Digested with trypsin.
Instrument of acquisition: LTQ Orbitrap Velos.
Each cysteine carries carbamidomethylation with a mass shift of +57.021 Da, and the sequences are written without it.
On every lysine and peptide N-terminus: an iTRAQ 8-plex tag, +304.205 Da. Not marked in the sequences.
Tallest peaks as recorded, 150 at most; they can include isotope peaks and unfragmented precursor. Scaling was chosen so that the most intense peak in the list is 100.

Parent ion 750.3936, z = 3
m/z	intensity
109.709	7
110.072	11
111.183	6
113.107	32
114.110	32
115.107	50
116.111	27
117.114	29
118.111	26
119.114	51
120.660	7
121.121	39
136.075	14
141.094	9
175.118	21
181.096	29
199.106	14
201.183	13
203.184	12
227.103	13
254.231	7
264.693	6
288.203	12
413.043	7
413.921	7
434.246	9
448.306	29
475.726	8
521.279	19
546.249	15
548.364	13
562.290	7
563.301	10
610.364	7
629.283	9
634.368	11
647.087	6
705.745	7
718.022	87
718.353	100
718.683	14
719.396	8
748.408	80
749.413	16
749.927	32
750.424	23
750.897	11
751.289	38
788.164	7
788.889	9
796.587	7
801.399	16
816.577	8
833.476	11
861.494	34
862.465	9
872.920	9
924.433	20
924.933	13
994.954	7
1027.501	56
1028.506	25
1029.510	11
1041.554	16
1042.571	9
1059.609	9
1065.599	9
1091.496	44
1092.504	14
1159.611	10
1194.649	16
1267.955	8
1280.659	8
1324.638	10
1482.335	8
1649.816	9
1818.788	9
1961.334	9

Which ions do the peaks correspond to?
113.107 is reporter ion, 114.110 is reporter ion, 115.107 is reporter ion, 116.111 is reporter ion, 117.114 is reporter ion, 118.111 is reporter ion, 119.114 is reporter ion, 121.121 is reporter ion, 175.118 is y1+, 288.203 is y2+, 521.279 is b2+, 546.249 is y9++, 634.368 is b3+, 748.408 is b4+, 749.413 is b4+ isotope, 861.494 is b5+, 1027.501 is y9-CH4SO+, 1028.506 is y9-CH4SO+ isotope, 1029.510 is y9-CH4SO+ 2nd isotope, 1042.571 is b7-NH3+, 1059.609 is b7+, 1091.496 is y9+, 1092.504 is y9+ isotope

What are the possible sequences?
TDLNLPTVPETM[Oxidation]AEEIR (0.99)

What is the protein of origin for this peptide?
Eukaryotic translation initiation factor 5A (PHATRDRAFT_17954, B7FR46), residues 112 to 128.